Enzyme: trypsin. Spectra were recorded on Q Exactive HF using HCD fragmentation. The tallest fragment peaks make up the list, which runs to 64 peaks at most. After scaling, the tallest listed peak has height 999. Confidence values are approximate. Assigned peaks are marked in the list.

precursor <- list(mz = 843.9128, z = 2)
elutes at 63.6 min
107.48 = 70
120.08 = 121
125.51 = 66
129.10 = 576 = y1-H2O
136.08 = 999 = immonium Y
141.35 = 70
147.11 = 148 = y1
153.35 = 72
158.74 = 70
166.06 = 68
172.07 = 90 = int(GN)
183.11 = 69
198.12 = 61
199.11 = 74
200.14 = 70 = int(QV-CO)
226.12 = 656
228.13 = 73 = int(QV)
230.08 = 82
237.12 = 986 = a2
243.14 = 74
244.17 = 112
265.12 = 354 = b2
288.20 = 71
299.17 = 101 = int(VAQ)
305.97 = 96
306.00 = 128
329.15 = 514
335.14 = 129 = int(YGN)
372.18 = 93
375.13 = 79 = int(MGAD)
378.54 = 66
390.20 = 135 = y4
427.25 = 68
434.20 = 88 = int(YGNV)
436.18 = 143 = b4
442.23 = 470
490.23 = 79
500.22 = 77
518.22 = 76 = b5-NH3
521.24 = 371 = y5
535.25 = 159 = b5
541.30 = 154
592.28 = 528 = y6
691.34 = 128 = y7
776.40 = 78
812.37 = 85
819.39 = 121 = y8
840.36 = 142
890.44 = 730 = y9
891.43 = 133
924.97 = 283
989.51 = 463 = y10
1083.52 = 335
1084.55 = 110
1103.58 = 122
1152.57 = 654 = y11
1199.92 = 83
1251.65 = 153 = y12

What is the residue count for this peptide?
Peptide length = 16 residues.

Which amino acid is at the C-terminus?
K (lysine).

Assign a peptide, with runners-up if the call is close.
TYGNVYVAQVAMGADK
Match probability: 0.99
Alternatives: none close

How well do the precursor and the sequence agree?
The error is +1.6 ppm relative to the theoretical m/z of 843.9114.

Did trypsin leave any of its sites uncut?
None present.

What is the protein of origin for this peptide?
Pyruvate:ferredoxin oxidoreductase (pfo, Q183B6), residues 1042 to 1057.

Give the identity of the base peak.
m/z 136.08 is identified as immonium Y, representing the immonium ion of tyrosine.